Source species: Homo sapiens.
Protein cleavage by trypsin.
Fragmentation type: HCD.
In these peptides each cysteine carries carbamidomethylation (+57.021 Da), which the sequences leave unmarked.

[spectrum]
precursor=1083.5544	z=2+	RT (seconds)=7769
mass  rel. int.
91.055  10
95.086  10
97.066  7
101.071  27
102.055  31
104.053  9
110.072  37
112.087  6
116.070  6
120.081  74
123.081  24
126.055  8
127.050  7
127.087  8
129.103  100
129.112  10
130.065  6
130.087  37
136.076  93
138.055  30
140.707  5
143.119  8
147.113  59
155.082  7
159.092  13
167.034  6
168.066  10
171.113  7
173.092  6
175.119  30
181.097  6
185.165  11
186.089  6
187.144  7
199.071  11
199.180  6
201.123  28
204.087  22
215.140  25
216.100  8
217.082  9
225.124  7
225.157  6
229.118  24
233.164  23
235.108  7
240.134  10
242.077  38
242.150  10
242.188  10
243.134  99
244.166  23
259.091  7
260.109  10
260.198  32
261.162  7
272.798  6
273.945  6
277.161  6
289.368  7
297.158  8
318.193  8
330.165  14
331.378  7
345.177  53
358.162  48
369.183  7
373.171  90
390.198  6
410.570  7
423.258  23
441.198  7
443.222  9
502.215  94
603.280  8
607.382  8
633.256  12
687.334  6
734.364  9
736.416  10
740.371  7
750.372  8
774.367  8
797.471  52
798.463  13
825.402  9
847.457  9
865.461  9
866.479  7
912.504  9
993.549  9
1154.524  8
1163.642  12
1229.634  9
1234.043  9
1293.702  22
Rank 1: [Carbamyl]-TDLEMQIEGLKEELAYLK
Confidence: 99%
Formula: C95H156N22O33S; Mass error: +0.8 ppm; Cleavages seen: 10 of 17; Taxon: Homo sapiens; Precursor neutral mass: 2165.094 Da
Explained peaks: 101.071: Imm-Q; 102.055: Imm-E; 104.053: Imm-M; 129.103: y1-H2O+; 130.087: y1-NH3+; 136.076: Imm-Y; 147.113: y1+; 242.077: b2-H2O+; 242.188: y2-H2O+; 260.198: y2+; 345.177: a3+; 358.162: internal DLE; 373.171: b3+; 423.258: y3+; 502.215: b4+; 607.382: y5+; 633.256: b5+; 736.416: y6+; 847.457: y7-H2O+; 865.461: y7+; 993.549: y8+